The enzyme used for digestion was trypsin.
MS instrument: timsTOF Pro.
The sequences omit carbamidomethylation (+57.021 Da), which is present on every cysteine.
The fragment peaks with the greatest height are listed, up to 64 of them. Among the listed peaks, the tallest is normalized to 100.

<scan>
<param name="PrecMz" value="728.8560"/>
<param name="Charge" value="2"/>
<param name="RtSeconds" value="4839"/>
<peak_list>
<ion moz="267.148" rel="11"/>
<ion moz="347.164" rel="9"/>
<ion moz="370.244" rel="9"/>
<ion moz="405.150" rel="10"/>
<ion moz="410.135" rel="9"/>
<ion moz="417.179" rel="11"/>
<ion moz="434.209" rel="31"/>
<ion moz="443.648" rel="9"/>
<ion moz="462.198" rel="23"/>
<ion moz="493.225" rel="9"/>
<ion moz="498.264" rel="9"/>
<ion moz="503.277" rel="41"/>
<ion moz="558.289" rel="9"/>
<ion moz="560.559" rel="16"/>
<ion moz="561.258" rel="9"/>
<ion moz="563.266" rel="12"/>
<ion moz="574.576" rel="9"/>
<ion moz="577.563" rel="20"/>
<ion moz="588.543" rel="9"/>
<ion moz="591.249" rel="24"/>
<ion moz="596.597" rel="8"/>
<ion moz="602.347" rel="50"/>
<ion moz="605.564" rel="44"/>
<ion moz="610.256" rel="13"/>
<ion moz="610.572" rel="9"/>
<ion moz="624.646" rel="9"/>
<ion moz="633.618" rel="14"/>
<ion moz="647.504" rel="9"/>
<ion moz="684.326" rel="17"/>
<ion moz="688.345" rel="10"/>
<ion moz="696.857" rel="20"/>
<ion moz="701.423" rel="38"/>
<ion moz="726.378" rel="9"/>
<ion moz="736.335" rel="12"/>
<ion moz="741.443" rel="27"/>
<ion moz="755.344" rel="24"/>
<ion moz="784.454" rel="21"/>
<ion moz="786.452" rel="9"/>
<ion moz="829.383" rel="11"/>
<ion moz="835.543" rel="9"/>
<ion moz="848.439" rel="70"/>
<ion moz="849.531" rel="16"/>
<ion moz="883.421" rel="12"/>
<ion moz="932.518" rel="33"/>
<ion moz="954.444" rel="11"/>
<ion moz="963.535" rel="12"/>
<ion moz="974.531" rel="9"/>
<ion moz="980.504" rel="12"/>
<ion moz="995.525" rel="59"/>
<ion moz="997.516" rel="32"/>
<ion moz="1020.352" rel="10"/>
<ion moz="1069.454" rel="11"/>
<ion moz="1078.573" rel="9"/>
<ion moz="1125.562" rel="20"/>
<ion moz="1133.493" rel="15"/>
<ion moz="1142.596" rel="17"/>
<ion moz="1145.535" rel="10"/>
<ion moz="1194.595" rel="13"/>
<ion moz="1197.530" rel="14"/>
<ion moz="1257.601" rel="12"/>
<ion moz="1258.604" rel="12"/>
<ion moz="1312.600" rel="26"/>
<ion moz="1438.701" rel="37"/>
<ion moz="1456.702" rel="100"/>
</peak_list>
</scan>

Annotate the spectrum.
y4: 503.277
y5 +V: 602.347
y6 +V: 701.423
y7 +M[+15.9949]: 848.439
y8 +F: 995.525
y8 2+: 498.264
y9 +F: 1142.596
y10 +D: 1257.601
b5: 462.198
b9: 954.444
b10 +D: 1069.454
b11 +Q: 1197.530
y3-H2O: 370.244
y7-CH4SO: 784.454
y9-NH3: 1125.562
y12-H2O 2+: 684.326
b6-H2O: 591.249
precursor-CH4SO 2+: 696.857
y10 M+1: 1258.604

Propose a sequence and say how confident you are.
AGADFFM[+15.9949]VVDQLK
Assignment confidence: confident, 99%

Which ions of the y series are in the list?
y4, y5, y6, y7, y8, y9 and y10.

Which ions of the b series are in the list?
b5, b9, b10 and b11.

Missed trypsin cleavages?
None present.